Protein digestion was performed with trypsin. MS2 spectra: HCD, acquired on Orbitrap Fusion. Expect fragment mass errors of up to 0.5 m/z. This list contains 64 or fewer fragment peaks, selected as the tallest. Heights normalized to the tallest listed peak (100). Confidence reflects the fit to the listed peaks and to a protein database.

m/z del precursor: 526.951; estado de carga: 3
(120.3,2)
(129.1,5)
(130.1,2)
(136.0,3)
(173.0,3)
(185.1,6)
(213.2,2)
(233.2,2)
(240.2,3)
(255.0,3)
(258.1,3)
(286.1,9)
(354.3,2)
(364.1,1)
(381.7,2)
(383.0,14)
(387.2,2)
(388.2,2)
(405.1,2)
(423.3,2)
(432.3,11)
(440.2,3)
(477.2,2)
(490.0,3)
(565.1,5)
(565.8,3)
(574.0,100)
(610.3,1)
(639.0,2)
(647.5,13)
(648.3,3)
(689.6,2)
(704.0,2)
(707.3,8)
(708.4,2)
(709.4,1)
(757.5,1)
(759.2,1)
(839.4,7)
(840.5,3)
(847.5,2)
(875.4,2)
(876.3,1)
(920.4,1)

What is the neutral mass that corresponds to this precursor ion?
1577.831 Da, i.e. (m/z − 1.00728) × 3.

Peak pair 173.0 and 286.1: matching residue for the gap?
A gap of 113.1 fits leucine or isoleucine (L/I), residue mass 113.1.

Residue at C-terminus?
Arginine, symbol R.

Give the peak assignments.
707.3: y6 | 432.3: y7++ | 490.0: y8++ | 574.0: y10++ | 383.0: y10+++ | 647.5: y11++ | 704.0: y12++ | 173.0: b2 | 286.1: b3 | 255.0: y2-NH3 | 258.1: a3 | 708.4: y6 13C

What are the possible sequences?
GDLFPADRPPQLPR
Posterior probability: 99%